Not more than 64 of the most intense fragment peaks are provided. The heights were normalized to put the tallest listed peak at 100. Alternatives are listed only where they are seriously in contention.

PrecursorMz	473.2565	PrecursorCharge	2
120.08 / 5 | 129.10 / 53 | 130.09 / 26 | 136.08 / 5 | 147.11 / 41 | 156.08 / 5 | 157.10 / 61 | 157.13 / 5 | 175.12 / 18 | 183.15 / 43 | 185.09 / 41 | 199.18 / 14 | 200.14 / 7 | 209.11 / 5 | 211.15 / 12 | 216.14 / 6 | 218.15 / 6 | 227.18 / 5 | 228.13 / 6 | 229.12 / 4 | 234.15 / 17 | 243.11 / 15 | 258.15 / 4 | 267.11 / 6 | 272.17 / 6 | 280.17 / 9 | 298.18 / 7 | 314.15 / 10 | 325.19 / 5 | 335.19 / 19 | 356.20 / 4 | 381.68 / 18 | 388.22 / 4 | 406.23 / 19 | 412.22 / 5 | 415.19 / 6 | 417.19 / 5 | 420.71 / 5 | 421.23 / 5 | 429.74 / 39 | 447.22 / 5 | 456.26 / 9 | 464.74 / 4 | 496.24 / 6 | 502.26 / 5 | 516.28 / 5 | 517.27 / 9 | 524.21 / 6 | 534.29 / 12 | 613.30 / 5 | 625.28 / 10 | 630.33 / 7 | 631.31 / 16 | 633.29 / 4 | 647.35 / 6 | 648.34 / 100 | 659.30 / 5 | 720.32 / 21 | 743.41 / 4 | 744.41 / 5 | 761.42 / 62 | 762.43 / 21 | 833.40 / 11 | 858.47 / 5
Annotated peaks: 147.11 [y1+], 234.15 [y2+], 335.19 [y3+], 406.23 [y4+], 534.29 [y5+], 648.34 [y6+], 761.42 [y7+], 858.47 [y8+], 429.74 [y8++], 185.09 [b2+], 298.18 [b3+], 412.22 [b4+], 129.10 [y1-H2O+], 130.09 [y1-NH3+], 216.14 [y2-H2O+], 388.22 [y4-H2O+], 516.28 [y5-H2O+], 517.27 [y5-NH3+], 630.33 [y6-H2O+], 631.31 [y6-NH3+], 743.41 [y7-H2O+], 421.23 [y8-NH3++], 280.17 [b3-H2O+], 157.10 [a2+], 464.74 [prec-NH3++], 183.15 [int PI-CO], 200.14 [int IN-CO], 211.15 [int PI], 228.13 [int IN], 243.11 [int NQ], 314.15 [int NQA], 325.19 [int PIN], 356.20 [int INQ], 415.19 [int NQAT]
ID: SPINQATSK
Probability: 99%
PTMs: none
Elemental formula: C39H68N12O15
Theoretical neutral mass: 944.4927 Da
Error: +6.1 ppm
Share of listed intensity explained: 75%
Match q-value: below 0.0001
Measured neutral mass: 944.498 Da
Order taken from the database: none

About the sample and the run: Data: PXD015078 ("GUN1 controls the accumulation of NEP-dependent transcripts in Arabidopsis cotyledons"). Source species: Arabidopsis thaliana. Experimental condition: strain: Col-0; genotype: wild type; material: seedlings (cotyledons); treatment: lincomycin; time: 6 days after sowing; extract: soluble protein fraction. The protease used was trypsin. Instrument: Q Exactive.